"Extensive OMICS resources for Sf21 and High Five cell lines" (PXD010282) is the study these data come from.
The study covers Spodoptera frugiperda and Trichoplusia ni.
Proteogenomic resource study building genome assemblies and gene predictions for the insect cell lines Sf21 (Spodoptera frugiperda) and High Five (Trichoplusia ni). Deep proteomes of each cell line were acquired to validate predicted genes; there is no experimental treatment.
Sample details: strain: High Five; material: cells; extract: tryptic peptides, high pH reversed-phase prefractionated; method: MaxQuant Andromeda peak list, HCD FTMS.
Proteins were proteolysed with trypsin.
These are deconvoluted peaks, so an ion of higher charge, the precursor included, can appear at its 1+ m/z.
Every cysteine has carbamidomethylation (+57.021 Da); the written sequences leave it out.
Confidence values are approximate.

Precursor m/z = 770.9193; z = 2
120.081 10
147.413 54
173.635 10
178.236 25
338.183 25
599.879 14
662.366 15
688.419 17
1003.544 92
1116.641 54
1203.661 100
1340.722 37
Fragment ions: [(1003.54, "y9"), (1203.66, "y11 +SL"), (1340.72, "y12 +H"), (338.18, "b3 +TVH")]
Potential peptides: {"TVHSLGVEETILSR": 0.90}
Modifications: none
Chemical formula: C66H113N19O23
Theoretical neutral mass: 1539.8257 Da
Mass error: -1.1 ppm
Cleavages seen: 3 of 13
Source protein: ABC-type xenobiotic transporter (LOC113507463, A0A7E5X0W0)
Organism: Trichoplusia ni
Precursor neutral mass: 1539.824 Da
Order not shown by the fragments: T1-V2, S4-L5, G6-R14